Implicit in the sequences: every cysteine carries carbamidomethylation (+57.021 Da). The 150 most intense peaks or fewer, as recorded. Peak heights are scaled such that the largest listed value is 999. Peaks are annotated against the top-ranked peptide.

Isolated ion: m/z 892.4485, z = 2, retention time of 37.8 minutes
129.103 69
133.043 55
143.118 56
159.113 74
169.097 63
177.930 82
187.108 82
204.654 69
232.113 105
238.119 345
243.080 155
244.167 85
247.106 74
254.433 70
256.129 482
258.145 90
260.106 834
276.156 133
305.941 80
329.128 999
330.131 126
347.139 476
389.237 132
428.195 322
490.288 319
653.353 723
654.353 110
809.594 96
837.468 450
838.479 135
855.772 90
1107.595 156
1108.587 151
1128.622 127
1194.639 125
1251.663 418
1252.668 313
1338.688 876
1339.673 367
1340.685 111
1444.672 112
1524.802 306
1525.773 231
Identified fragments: 276.156 is y2, 389.237 is y3, 490.288 is y4, 653.353 is y5, 837.468 is y7, 1107.595 is y10, 1194.639 is y11, 1251.663 is y12, 1338.688 is y13, 1524.802 is y15, 260.106 is b2, 347.139 is b3, 129.103 is y1-H2O, 258.145 is y2-H2O, 329.128 is b3-H2O, 428.195 is b4-H2O, 232.113 is a2, 159.113 is int SV-CO, 169.097 is int SV-H2O, 187.108 is int SV, 133.043 is Imm-C(cam), 330.131 is b3-H2O iso1, 654.353 is y5 iso1, 1252.668 is y12 iso1
Top candidate: VCSVSGSGNVAIYTIEK
Confidence: almost certain, 99%
Alternatives: none found
Explained intensity: 72%; Bonds covered: 11 of 16; Protein: NADP-specific glutamate dehydrogenase (gdhA, P55990); Residues whose order the peaks leave open: V1-C2, G8-V10, A11-I12, E16-K17

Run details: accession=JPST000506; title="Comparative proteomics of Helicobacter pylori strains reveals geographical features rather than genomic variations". The sample: organism: Helicobacter pylori. For digestion, trypsin was used.